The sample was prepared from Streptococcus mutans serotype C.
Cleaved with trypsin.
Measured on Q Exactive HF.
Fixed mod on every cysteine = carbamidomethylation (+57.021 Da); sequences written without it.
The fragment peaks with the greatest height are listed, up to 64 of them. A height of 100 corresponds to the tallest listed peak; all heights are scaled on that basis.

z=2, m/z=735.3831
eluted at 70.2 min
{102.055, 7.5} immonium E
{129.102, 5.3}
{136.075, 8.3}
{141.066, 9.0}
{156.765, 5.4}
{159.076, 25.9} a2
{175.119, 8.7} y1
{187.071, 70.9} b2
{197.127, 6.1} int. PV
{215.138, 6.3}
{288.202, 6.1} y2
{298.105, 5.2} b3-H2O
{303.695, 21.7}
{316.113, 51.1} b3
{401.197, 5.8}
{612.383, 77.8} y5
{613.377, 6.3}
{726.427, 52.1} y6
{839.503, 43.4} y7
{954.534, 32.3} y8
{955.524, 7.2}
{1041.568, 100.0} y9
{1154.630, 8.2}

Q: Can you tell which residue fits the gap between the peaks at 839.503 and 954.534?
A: The residue mass of aspartate (D) is 115.027, which matches the gap of 115.031.

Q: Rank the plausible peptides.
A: GEEISDLNPVQLR (confidence 99%)